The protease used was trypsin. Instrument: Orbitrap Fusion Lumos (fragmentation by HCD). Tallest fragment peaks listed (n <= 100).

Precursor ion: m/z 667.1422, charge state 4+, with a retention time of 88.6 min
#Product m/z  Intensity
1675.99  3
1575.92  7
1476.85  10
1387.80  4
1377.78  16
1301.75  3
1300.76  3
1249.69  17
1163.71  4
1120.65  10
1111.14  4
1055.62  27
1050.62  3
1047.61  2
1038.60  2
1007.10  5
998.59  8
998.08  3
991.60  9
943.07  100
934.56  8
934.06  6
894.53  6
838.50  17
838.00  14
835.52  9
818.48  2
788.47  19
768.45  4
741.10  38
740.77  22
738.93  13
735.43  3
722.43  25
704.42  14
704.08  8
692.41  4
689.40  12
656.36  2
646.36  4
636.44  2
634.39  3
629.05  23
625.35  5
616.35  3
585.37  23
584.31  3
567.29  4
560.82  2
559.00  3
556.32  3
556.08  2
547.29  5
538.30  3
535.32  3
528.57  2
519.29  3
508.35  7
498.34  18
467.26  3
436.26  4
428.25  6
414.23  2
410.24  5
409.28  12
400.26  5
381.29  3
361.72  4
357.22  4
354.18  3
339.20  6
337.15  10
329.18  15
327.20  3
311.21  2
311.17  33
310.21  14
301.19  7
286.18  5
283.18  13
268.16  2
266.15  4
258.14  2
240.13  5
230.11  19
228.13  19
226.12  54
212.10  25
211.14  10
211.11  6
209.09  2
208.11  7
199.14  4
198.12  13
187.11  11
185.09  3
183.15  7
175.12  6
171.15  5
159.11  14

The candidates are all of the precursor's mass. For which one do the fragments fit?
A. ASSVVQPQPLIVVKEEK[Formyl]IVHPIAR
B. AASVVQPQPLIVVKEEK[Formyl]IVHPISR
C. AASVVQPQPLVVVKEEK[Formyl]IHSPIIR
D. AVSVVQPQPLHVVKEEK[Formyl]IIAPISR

C. b and y ions matched: 6 for A, 12 for B, 28 for C and 3 for D.

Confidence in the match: 0.90
Peak labels: 159.11 is internal SV-CO, 171.15 is internal VV-CO, 175.12 is y1, 183.15 is internal PL-CO, 185.09 is internal SP, 187.11 is internal SV, 198.12 is internal QP-CO, 199.14 is internal VV, 211.14 is internal PL, 212.10 is b3-H2O, 226.12 is internal QP, 228.13 is internal VQ, 230.11 is b3, 240.13 is internal KE-H2O, 258.14 is internal KE, 268.16 is internal SVV-H2O, 286.18 is internal SVV, 301.19 is a4, 310.21 is internal PLV, 311.17 is b4-H2O, 327.20 is internal VVQ, 329.18 is b4, 339.20 is internal QPL, 354.18 is internal QPQ, 357.22 is internal VKE, 361.72 is y6^2, 400.26 is a5, 409.28 is internal PLVV, 410.24 is b5-H2O, 414.23 is internal SVVQ, 428.25 is b5, 436.26 is internal PQPL, 498.34 is y4, 508.35 is internal PLVVV, 535.32 is internal PQPLV, 538.30 is b6-H2O, 559.00 is y14^3, 560.82 is y9^2, 585.37 is y5, 616.35 is y10-H2O^2, 625.35 is y10^2, 629.05 is y16^3, 634.39 is internal PQPLVV, 636.44 is internal PLVVVK, 689.40 is y11^2, 704.08 is y18^3, 704.42 is y6-H2O, 722.43 is y6, 738.93 is y12^2, 788.47 is y13^2, 835.52 is y7, 838.00 is y14^2, 838.50 is y14^2 M+1, 894.53 is y15^2, 934.06 is y16-H2O^2, 934.56 is y16-NH3^2, 943.07 is y16^2, 991.60 is y8, 998.59 is y17-NH3^2, 1007.10 is y17^2, 1055.62 is y18^2, 1111.14 is y19-NH3^2, 1120.65 is y9, 1249.69 is y10, 1377.78 is y11, 1476.85 is y12, 1575.92 is y13